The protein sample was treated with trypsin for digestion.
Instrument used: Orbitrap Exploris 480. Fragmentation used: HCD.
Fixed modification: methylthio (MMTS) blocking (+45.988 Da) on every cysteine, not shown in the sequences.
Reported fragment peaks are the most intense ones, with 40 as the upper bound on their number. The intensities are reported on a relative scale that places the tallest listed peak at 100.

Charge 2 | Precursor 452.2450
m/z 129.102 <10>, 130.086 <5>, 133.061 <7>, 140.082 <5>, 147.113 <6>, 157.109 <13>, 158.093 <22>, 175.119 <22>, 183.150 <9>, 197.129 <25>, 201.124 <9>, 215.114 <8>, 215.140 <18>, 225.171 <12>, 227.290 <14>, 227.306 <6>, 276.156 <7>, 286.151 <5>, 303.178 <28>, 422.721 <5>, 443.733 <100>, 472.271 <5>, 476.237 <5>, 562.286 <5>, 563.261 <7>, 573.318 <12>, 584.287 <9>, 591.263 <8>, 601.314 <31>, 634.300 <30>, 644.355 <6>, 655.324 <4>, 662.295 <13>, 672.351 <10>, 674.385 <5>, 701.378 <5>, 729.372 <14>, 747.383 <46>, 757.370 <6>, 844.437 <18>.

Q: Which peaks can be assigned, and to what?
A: 175.119: y1 +R, 303.178: y3 +AG, 563.261: y5 +ME, 634.300: y6 +A, 747.383: y7 +L, 472.271: b4, 601.314: b5 +E, 672.351: b6 +A, 729.372: b7 +G, 157.109: y1-H2O, 158.093: y1-NH3, 215.114: y2-NH3, 286.151: y3-NH3, 584.287: b5-NH3, 655.324: b6-NH3, 573.318: a5, 644.355: a6, 701.378: a7, 443.733: precursor-NH3++

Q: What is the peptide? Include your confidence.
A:
- RLAMEAGR (0.99)

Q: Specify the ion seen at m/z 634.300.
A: m/z 634.300 is identified as y6, representing the last 6 residues (AMEAGR), charge 1+.